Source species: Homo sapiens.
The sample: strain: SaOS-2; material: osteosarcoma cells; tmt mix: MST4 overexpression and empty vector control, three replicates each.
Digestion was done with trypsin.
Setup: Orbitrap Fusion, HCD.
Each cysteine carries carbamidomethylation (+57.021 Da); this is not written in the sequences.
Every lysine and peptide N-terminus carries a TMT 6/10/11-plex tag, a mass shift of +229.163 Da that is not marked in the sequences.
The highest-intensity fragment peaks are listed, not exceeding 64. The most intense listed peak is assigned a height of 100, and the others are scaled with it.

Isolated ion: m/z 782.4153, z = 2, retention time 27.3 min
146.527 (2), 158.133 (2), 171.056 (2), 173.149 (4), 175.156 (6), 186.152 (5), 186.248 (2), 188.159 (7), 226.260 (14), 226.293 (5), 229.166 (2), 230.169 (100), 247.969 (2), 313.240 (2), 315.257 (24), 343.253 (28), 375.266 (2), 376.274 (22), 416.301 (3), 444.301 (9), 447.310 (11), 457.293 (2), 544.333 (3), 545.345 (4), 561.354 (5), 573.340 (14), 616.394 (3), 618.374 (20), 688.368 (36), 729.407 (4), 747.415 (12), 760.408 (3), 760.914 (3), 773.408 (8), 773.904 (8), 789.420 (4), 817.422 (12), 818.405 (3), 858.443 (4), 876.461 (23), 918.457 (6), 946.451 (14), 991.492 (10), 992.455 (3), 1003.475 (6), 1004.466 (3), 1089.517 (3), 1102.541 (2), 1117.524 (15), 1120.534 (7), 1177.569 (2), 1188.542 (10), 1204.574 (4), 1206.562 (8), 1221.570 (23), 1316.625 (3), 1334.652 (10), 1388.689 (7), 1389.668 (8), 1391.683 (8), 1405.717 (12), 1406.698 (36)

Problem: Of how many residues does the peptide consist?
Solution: 10 residues.

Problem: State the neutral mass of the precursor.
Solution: 1562.816 Da. Working: subtract the proton mass 1.00728 from the m/z, then multiply by 2.

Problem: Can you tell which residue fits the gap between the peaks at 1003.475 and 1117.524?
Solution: The spacing comes out at 114.049. That corresponds to asparagine (N), residue mass 114.043.

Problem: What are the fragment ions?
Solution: 376.274 y1 +K, 447.310 y2 +A, 561.354 y3 +N, 618.374 y4 +G, 747.415 y5 +E, 876.461 y6 +E, 991.492 y7 +D, 1120.534 y8 +E, 1221.570 y9 +T, 343.253 b1 +L, 444.301 b2 +T, 573.340 b3 +E, 688.368 b4 +D, 817.422 b5 +E, 946.451 b6 +E, 1003.475 b7 +G, 1117.524 b8 +N, 1188.542 b9 +A, 544.333 y3-NH3, 729.407 y5-H2O, 858.443 y6-H2O, 315.257 a1, 416.301 a2, 545.345 a3, 789.420 a5, 918.457 a6, 1089.517 a8, 773.408 p-H2O^2, 773.904 p-NH3^2, 230.169 cleaved tag

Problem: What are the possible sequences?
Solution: LTEDEEGNAK, 99%